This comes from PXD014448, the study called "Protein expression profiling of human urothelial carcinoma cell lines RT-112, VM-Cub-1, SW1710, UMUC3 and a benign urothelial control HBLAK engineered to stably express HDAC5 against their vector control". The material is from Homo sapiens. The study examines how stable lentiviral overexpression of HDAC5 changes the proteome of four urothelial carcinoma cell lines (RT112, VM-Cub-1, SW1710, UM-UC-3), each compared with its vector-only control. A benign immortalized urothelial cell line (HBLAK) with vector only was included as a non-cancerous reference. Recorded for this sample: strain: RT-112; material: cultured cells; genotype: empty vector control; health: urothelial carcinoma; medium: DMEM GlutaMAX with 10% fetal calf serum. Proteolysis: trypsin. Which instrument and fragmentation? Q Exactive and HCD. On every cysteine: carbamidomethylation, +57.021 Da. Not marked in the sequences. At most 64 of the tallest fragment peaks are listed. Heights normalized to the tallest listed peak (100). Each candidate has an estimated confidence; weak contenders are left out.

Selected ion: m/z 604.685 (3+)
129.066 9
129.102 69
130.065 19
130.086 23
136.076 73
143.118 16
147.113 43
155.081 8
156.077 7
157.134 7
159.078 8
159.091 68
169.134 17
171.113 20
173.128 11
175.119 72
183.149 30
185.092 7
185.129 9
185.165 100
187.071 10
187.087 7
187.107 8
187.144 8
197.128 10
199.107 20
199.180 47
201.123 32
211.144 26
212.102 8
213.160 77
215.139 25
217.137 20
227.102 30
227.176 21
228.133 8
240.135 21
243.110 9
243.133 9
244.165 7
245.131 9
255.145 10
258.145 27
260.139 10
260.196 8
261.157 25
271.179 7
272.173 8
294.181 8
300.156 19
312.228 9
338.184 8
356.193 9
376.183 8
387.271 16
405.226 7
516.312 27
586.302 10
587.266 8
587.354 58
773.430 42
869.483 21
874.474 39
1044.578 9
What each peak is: 175.119 (y1), 387.271 (y3), 516.312 (y4), 587.354 (y5), 294.181 (y5^2+), 773.430 (y6), 874.474 (y7), 1044.578 (y9), 213.160 (b2), 312.228 (b3), 271.179 (y2-17), 185.165 (a2), 300.156 (int(AEV)), 356.193 (int(LNQ)), 159.091 (immonium W)
Interpretation: VLVLNQTGITWAEVLR
P(correct): 99%
Theoretical neutral mass: 1811.0305 Da | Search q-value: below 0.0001 | Species: Homo sapiens | Observed mass: 1811.033 Da | Order not shown by the fragments: V1-L2, L4-T7, G8-I9, V14-L15